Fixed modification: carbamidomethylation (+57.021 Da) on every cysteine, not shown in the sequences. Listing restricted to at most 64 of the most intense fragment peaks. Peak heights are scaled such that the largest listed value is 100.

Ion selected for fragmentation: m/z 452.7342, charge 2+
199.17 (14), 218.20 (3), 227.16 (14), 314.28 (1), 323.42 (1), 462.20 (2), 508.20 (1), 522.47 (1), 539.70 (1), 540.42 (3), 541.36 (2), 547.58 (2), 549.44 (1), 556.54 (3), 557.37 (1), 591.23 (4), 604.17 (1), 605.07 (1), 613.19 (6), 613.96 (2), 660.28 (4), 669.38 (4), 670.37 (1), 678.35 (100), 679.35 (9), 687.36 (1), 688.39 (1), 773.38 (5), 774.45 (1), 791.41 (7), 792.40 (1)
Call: ILSEDEAK
Probability correct: 99%
Calculated monoisotopic mass: 903.4549 Da
Error: -1.2 ppm
Cleavages seen: 5 of 7
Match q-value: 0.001
Measured neutral mass: 903.454 Da
Residues whose order the peaks leave open: D5-E6, A7-K8
Peak identities:
218.20,y2
462.20,y4
591.23,y5
678.35,y6
791.41,y7
227.16,b2
687.36,b6
660.28,y6-H2O
773.38,y7-H2O
540.42,b5-H2O
669.38,b6-H2O
199.17,a2
670.37,b6-H2O iso1
679.35,y6 iso1
792.40,y7 iso1

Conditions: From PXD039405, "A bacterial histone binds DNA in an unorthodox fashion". Sample details: organism: Bdellovibrio bacteriovorus; material: cells; extract: sucrose gradient top fraction (soluble cytosolic proteins); method: LTQ Orbitrap Velos, CID, 120 min stepped gradient. enzyme=trypsin. Fragmentation = CID. Fragments were measured at unit resolution, so match them within 0.5 m/z.